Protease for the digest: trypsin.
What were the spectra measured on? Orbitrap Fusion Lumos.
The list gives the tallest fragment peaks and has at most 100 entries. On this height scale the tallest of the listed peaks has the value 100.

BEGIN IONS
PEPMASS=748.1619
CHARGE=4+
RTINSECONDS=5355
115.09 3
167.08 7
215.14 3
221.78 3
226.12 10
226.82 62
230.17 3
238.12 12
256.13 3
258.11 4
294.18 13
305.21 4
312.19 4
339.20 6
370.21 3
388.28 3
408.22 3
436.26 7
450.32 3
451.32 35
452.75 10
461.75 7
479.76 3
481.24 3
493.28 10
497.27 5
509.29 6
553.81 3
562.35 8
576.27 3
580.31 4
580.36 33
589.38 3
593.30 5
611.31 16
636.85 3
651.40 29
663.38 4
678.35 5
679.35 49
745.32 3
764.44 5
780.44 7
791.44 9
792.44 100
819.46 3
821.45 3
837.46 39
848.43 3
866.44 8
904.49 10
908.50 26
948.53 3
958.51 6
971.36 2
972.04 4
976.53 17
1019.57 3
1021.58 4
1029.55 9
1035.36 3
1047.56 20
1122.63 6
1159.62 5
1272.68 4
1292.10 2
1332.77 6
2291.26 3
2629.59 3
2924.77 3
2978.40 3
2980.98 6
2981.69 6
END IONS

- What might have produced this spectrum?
  (tmtpro)-MGWLPSAPQLGTNPLTIAGEAEK(tmtpro)
Confidence: firm, 99%

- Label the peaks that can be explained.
  451.32  y1
580.36  y2
651.40  y3
780.44  y4
837.46  y5
908.50  y6
1021.58  y7
1122.63  y8
1332.77  y10
972.04  y16^2
436.26  b1
493.28  b2
679.35  b3
792.44  b4
976.53  b6
1047.56  b7
1272.68  b9
562.35  y2-H2O
819.46  y5-H2O
958.51  b6-H2O
1029.55  b7-H2O
764.44  a4
948.53  a6
1019.57  a7
215.14  int(LT)
226.12  int(PQ)
238.12  int(PSA-H2O)
256.13  int(PSA)
258.11  int(AGE)
294.18  int(PLT-H2O)
312.19  int(PLT)
339.20  int(PQL)
481.24  int(PSAPQ)
497.27  int(PQLGT)
611.31  int(PQLGTN)
305.21  tag ion

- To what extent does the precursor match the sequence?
  A theoretical m/z of 748.1633 puts the error at -1.8 ppm.